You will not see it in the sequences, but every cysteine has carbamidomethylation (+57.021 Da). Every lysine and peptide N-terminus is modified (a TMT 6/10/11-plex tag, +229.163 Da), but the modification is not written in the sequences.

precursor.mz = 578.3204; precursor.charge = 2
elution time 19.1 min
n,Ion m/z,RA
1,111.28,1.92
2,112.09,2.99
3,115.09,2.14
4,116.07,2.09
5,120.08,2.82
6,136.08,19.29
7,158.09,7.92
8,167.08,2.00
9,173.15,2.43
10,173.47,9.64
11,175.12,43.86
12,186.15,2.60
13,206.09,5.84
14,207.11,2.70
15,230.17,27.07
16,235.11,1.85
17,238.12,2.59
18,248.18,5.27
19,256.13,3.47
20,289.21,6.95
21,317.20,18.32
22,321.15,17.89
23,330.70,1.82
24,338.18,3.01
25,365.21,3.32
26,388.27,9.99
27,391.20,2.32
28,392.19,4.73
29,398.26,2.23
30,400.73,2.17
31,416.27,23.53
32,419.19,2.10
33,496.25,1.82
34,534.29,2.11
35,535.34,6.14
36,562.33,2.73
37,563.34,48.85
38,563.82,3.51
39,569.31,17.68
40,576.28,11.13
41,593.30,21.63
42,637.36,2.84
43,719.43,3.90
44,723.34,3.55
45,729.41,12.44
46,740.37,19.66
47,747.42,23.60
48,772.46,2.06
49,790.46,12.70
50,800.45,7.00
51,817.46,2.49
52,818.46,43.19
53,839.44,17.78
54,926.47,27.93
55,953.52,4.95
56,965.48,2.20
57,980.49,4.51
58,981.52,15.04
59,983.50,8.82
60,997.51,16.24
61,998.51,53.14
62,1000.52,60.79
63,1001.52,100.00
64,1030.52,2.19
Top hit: SVFPSAYR (confidence 0.99)
Theoretical neutral mass: 1154.6287 Da
Error: -2.1 ppm
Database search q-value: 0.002
Stretches of unproven order: none
Peak annotations: immonium R-NH3 112.09, immonium F 120.08, immonium Y 136.08, y1-NH3 158.09, y1 175.12, internal AY-CO 207.11, tag ion 230.17, internal AY 235.11, internal PSA-H2O 238.12, internal PSA 256.13, a1 289.21, b1 317.20, y2-NH3 321.15, y2 338.18, a2 388.27, y3-NH3 392.19, b2-H2O 398.26, b2 416.27, internal PSAY 419.19, y4 496.25, a3 535.34, b3 563.34, precursor-H2O^2 569.31, y5-NH3 576.28, y5 593.30, a5 719.43, y6-NH3 723.34, b5-H2O 729.41, y6 740.37, b5 747.42, a6 790.46, b6-H2O 800.45, b6 818.46, y7 839.44, a7 953.52, b7 981.52

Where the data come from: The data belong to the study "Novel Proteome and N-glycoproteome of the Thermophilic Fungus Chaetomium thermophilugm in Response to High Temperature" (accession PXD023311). Organism of origin: Thermochaetoides thermophila. Sample details: strain: CGMCC 3.17990; material: mycelium; medium: CCM medium; time: 3 days growth; temperature: 30, 50 and 55 °C mixed in one TMT set; fraction: 11. The peptides result from digestion with trypsin. Precursors were fragmented using HCD; instrument: Q Exactive Plus.